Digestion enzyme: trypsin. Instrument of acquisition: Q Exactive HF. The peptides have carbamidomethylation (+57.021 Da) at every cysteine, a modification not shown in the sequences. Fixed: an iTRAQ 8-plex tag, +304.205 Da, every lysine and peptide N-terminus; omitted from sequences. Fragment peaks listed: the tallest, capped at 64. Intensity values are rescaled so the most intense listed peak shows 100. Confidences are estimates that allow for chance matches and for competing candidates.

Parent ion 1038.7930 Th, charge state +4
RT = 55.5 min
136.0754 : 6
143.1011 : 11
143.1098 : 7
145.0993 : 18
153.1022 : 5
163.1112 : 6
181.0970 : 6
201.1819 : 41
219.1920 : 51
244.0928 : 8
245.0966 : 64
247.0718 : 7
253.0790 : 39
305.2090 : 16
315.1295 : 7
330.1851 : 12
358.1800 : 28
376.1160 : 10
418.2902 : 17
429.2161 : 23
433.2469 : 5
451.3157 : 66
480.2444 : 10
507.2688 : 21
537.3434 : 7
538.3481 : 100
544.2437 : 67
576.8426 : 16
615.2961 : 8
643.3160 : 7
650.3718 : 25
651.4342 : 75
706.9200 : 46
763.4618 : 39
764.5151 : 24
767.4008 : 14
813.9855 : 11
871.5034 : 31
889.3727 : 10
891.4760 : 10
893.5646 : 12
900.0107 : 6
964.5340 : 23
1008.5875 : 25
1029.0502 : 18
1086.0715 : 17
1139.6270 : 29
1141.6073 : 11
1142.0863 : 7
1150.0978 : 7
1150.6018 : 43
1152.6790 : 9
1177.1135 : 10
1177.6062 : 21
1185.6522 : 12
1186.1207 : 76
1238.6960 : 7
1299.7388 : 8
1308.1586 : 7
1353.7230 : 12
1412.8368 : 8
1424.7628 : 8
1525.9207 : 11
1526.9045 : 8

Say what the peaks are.
538.35 -> y2, 1186.12 -> b16^2, 651.43 -> y3, 544.24 -> internal PM(ox)IAD, 451.32 -> y1, 245.10 -> internal PM(ox), 706.92 -> b7^2, 1150.60 -> b15^2, 763.46 -> b8^2, 871.50 -> b10^2, 1139.63 -> y7, 358.18 -> internal PM(ox)I, 650.37 -> b6^2, 1008.59 -> y6, 764.52 -> y4, 964.53 -> b12^2, 429.22 -> internal APM(ox)I, 507.27 -> b2, 1177.61 -> b16-NH3^2, 1029.05 -> b13^2, 1086.07 -> b14^2, 576.84 -> b5^2, 893.56 -> y5, 1353.72 -> y9, 1525.92 -> b8, 1141.61 -> b15-H2O^2, 813.99 -> b9^2, 891.48 -> y13^2, 1177.11 -> b16-H2O^2, 376.12 -> internal MDE, 1152.68 -> b5, 1412.84 -> b7, 1299.74 -> b6, 1424.76 -> y10, 244.09 -> internal EN, 1308.16 -> b18^2, 1238.70 -> y8, 1142.09 -> b15-NH3^2, 643.32 -> internal PM(ox)IADV, 315.13 -> internal NEA, 900.01 -> b11^2

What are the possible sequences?
SDKNVFLITDGEENEAPM(ox)IADVMDEIISK (prob. 0.99)

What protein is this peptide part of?
Calcium-activated chloride channel regulator-1-like protein (A0A7U3TPT3), residues 425 to 453.

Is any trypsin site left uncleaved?
1: after K3.

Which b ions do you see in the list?
b2, b5, b6, b7, b8, b9, b10, b11, b12, b13, b14, b15, b16 and b18.

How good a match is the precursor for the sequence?
Referenced to the computed m/z of 1038.7928, the error is +0.2 ppm.